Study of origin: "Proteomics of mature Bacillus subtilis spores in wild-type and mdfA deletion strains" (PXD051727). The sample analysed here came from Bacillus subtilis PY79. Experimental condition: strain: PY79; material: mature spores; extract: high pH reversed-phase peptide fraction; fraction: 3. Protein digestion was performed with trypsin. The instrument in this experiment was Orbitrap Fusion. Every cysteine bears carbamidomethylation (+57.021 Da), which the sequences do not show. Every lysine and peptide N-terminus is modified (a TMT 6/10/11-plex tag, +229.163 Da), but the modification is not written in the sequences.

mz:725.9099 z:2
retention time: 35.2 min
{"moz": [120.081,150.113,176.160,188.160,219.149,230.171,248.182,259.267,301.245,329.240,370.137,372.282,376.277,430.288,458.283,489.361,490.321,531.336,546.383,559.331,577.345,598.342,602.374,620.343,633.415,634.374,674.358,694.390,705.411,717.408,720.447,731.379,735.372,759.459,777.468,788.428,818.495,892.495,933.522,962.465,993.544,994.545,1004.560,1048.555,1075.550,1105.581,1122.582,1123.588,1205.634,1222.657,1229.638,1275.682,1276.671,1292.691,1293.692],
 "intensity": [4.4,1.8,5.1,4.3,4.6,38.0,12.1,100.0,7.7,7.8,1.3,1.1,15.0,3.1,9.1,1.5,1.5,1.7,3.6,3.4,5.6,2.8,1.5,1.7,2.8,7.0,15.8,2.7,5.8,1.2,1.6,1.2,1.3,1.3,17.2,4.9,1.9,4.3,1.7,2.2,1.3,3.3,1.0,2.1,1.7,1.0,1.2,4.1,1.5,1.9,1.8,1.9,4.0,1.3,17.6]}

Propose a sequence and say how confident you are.
VETN[Deamidated]GSSGIK
Estimated confidence: confident

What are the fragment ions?
tag ion 230.17, a1 301.25, b1 329.24, y1 376.28, a2 430.29, b2 458.28, y2 489.36, a3 531.34, y3 546.38, b3 559.33, y4 633.42, b4 674.36, y5 720.45, b5 731.38, y6-H2O 759.46, y6 777.47, y7 892.50, b8 962.47, y8 993.54, b9 1075.55, y9 1122.58

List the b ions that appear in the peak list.
b1, b2, b3, b4, b5, b8 and b9.

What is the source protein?
PTS system fructose-specific EIIABC component (fruA, P71012), residues 205 to 214.

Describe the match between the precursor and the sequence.
Since the calculated m/z is 725.9113, the error works out to -1.9 ppm.